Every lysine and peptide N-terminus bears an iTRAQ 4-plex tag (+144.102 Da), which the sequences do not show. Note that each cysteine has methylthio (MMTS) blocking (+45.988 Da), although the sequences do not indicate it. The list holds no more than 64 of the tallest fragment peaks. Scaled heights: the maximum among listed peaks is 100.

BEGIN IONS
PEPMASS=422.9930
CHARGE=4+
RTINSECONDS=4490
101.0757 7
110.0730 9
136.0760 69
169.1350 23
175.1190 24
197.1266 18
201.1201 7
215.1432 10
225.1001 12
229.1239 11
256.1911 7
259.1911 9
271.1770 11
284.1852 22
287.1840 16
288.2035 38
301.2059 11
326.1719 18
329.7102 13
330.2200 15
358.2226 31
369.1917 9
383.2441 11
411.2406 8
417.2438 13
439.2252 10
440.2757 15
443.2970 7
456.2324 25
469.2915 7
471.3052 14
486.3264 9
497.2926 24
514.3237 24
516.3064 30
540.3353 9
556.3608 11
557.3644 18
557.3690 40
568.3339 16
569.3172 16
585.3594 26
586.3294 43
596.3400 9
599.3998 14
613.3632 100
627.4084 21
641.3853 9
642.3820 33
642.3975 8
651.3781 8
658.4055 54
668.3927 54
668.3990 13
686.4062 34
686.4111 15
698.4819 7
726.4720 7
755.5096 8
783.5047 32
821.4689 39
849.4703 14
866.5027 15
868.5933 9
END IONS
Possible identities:
* RVGGATYQVPVEIR - 99%
Chemical formula: C72[13C]3H125N22[15N]O21
Matched intensity: 41%
Bond coverage: 10 of 13
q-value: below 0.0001
Taxon: Acidithiobacillus ferrooxidans
Measured neutral mass: 1687.943 Da
Order not fixed by the main ion series: V2-G4, Q8-V9
Peaks accounted for:
* 136.0760 = imm Y
* 175.1190 = y(1)
* 271.1770 = y(2)-NH3
* 288.2035 = y(2)
* 301.2059 = b(1)
* 326.1719 = internal PVE
* 417.2438 = y(3)
* 440.2757 = b(3)-NH3
* 486.3264 = a(4)
* 497.2926 = b(4)-NH3
* 514.3237 = b(4)
* 516.3064 = y(4)
* 557.3644 = a(5)
* 568.3339 = b(5)-NH3
* 585.3594 = b(5)
* 596.3400 = y(5)-NH3
* 613.3632 = y(5)
* 668.3990 = b(6)-H2O
* 686.4062 = b(6)
* 849.4703 = b(7)

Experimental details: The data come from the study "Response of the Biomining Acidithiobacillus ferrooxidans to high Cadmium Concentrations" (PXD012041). The sample is from Acidithiobacillus ferrooxidans ATCC 53993. The sample: strain: ATCC 53993; material: cells; itraq mix: control (114), adapted to 100 mM CdSO4 (115), 60 min shock in 75 mM CdSO4 (116). Cleavage enzyme: trypsin. Analysis was carried out on TripleTOF 5600.